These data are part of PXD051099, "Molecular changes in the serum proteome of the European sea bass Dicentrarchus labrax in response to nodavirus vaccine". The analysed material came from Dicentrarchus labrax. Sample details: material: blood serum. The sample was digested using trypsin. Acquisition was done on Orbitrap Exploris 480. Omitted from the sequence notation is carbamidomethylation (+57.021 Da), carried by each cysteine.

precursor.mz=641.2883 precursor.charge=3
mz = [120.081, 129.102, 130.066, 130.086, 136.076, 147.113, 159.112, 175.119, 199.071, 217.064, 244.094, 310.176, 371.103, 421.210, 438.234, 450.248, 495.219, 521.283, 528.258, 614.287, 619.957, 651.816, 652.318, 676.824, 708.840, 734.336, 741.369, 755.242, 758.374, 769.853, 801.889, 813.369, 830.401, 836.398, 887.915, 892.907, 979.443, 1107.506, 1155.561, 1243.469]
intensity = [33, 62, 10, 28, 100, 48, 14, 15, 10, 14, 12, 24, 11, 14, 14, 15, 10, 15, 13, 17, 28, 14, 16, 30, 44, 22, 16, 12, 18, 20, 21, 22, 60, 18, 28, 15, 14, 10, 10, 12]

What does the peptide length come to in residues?
The peptide is 15 residues long.

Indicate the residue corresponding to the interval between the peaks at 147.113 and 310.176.
The two peaks differ by 163.063; this matches tyrosine (Y), residue mass 163.063.

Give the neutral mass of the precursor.
Take the m/z, subtract 1.00728, multiply what remains by 3, and you get 1920.843 Da.

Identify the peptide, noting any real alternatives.
M(+15.99)DGSVNFYRPWDQYK (very high)

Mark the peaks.
120.081 (imm. F), 129.102 (y1-H2O), 130.086 (y1-NH3), 136.076 (imm. Y), 147.113 (y1), 199.071 (b2-CH4SO), 244.094 (internal DQ), 310.176 (y2), 421.210 (y3-NH3), 438.234 (y3), 619.957 (precursor-CH4SO+++), 651.816 (y9++), 652.318 (y9++ iso1), 708.840 (y10++), 758.374 (y11++), 801.889 (y12++), 830.401 (y13++), 836.398 (y6), 887.915 (y14++), 1155.561 (y8)

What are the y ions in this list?
y1, y2, y3, y6, y8, y9, y10, y11, y12, y13 and y14.

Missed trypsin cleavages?
No, none.

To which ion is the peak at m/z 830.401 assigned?
It is y13++ at m/z 830.401: the last 13 residues (GSVNFYRPWDQYK), charge 2+.

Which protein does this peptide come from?
Fibrinogen C-terminal domain-containing protein (LOC127374614, A0A8C4DSV2), residues 101 to 115 (other genes whose proteins hold it: 2).